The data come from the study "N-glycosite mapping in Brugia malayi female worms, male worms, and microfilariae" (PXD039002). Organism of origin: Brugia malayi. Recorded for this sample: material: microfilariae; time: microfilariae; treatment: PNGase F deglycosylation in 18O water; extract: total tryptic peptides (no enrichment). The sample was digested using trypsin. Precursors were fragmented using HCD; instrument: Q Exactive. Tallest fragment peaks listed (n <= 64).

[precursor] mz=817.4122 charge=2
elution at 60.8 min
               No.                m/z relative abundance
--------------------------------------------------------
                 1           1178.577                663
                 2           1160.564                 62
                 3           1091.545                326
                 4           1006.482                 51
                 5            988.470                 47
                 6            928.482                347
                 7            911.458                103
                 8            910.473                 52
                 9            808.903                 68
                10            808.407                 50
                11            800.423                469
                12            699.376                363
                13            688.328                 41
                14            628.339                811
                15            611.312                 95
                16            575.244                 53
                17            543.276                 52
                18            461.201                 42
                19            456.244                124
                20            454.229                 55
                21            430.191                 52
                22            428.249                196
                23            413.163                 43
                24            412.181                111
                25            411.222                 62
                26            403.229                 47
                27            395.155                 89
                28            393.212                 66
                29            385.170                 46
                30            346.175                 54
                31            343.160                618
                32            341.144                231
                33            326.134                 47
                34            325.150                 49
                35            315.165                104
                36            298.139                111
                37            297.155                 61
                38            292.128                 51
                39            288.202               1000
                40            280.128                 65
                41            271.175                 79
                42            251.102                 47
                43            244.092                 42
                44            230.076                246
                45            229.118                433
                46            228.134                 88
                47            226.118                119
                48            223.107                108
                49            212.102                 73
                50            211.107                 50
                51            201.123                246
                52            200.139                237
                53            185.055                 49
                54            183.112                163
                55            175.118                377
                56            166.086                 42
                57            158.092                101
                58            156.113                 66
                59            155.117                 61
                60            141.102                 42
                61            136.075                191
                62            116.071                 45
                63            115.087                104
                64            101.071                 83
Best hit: IDNISYQTAPQDLR
P(correct): 99%
Modified residues: none; Molecular formula: C70H112N20O25; Share of listed intensity explained: 87%; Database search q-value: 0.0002; Precursor neutral mass: 1632.810 Da; Residues whose order the peaks leave open: I1-D2, P10-Q11
Peaks accounted for:
175.118,y1
288.202,y2
403.229,y3
628.339,y5
699.376,y6
800.423,y7
928.482,y8
1091.545,y9
1178.577,y10
229.118,b2
343.160,b3
456.244,b4
543.276,b5
1006.482,b9
158.092,y1-NH3
271.175,y2-NH3
611.312,y5-NH3
910.473,y8-H2O
911.458,y8-NH3
1160.564,y10-H2O
211.107,b2-H2O
325.150,b3-H2O
326.134,b3-NH3
688.328,b6-H2O
988.470,b9-H2O
201.123,a2
315.165,a3
428.249,a4
808.407,p-H2O++
808.903,p-NH3++
200.139,NI-CO internal
223.107,SY-CO internal
226.118,PQ internal
228.134,NI internal
230.076,DN internal
244.092,QD internal
251.102,SY internal
292.128,YQ internal
297.155,APQ internal
341.144,PQD internal
412.181,APQD internal
430.191,DNIS internal
454.229,PQDL internal
101.071,Q immonium
136.075,Y immonium